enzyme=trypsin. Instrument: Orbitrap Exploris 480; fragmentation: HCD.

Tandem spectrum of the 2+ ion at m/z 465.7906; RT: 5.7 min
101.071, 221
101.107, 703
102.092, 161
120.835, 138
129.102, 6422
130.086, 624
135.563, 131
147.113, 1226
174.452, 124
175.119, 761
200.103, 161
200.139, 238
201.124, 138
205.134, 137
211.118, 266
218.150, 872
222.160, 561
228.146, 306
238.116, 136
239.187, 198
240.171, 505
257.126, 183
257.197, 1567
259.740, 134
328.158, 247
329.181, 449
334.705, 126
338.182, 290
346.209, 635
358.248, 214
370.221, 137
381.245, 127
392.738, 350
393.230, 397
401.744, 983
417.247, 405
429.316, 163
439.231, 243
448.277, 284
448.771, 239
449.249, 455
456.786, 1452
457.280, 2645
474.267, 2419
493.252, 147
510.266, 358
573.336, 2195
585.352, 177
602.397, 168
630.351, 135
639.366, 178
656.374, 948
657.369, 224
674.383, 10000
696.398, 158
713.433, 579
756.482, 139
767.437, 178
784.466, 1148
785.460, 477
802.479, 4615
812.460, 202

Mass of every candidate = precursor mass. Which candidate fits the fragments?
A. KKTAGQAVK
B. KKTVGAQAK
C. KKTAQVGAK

The answer is B. Matched b and y ions per candidate: 9 for A, 14 for B and 11 for C.

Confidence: almost certain
Ions assigned:
674.383  y7
129.102  y1-H2O
802.479  y8
457.280  parent-NH3++
474.267  y5
573.336  y6
257.197  b2
456.786  parent-H2O++
147.113  y1
784.466  b8
401.744  y8++
656.374  y7-H2O
218.150  y2
101.107  a1
346.209  y3
130.086  y1-NH3
713.433  b7
240.171  b2-NH3
785.460  y8-NH3
329.181  y3-NH3
417.247  y4
393.230  y8-NH3++
392.738  b8++
200.139  y2-H2O
101.071  imm(Q)
358.248  b3
239.187  b2-H2O
257.126  GAQ internal
767.437  b8-NH3
200.103  AQ internal
696.398  b7-NH3
201.124  y2-NH3